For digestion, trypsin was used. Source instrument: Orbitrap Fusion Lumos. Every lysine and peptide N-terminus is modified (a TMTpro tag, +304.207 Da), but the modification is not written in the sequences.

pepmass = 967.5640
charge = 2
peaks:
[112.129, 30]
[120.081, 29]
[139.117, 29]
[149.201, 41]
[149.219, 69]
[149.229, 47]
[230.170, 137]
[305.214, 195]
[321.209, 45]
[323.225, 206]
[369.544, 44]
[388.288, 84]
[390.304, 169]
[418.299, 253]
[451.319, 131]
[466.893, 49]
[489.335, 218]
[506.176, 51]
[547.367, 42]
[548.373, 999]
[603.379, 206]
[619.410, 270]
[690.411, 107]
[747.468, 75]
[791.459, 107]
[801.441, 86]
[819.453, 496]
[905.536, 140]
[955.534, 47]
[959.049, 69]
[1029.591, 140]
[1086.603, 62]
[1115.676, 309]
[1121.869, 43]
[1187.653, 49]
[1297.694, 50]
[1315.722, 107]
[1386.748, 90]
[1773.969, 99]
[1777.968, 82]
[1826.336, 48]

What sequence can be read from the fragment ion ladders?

Taking the precursor at m/z 967.5640 with its charge of 2+, we get a neutral mass of 1933.113 Da.

The y series is read from the C-terminus and starts from water plus a proton (19.018):
y1 451.319: +432.301 = K(+304.21)
y2 548.373: +97.054 = P
y3 619.410: +71.037 = A
y4 747.468: +128.058 = Q
y6 905.536: +158.068 = tentatively A + S, or G + T, order unknown
y8 1115.676: +210.140 = tentatively L/I + P, order unknown
How far from the last y ion to MH+? 818.44 = a gap, not read here

The b ladder begins at 1.007 (a proton) and is read from the N-terminus:
b1 418.299: +417.292 = L/I with the terminal +304.21
b2 489.335: +71.036 = A
b3 603.379: +114.044 = N
b4 690.411: +87.032 = S
b5 819.453: +129.042 = E
b7 1029.591: +210.138 = tentatively L/I + P, order unknown
b8 1086.603: +57.012 = G
b9 1187.653: +101.050 = T
b10 1315.722: +128.069 = Q
b11 1386.748: +71.026 = A
Last b ion to MH+ minus water: 529.36 = tentatively K(+304.21) + P, order unknown

From these steps alone: LANSE[210.138 Da]GTQAPK. Mass does not tell L from I, so L stands for either.

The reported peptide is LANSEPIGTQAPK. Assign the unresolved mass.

210.138 Da is PI, whose residues add up to 210.137.
The whole peptide comes to 1933.113 Da, against 1933.113 measured.

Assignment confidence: 0.99
Identified fragments: 305.214 cleaved tag; 390.304 a1; 418.299 b1; 451.319 y1; 489.335 b2; 548.373 y2; 603.379 b3; 619.410 y3; 690.411 b4; 747.468 y4; 791.459 a5; 801.441 b5-H2O; 819.453 b5; 905.536 y6; 959.049 parent-NH3^2; 1029.591 b7; 1086.603 b8; 1115.676 y8; 1187.653 b9; 1315.722 b10; 1386.748 b11